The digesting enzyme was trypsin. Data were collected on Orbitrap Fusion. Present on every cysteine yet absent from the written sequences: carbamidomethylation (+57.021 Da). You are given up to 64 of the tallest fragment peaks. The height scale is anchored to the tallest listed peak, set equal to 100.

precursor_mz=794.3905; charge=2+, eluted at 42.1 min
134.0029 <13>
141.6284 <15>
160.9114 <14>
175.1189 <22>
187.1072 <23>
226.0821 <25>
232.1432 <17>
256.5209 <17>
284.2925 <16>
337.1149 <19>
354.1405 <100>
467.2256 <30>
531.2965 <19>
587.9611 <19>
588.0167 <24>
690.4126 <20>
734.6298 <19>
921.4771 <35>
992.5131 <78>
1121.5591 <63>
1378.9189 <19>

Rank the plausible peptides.
(pyro)-QNQIEAQYDNLLR 99%

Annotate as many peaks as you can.
354.1405 is b(3) | 992.5131 is y(8) | 1121.5591 is y(9) | 921.4771 is y(7) | 467.2256 is b(4) | 226.0821 is b(2) | 175.1189 is y(1) | 337.1149 is b(3)-NH3

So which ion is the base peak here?
The peak at m/z 354.1405 is the ion b(3), which here means the first 3 residues (QNQ), charge 1+.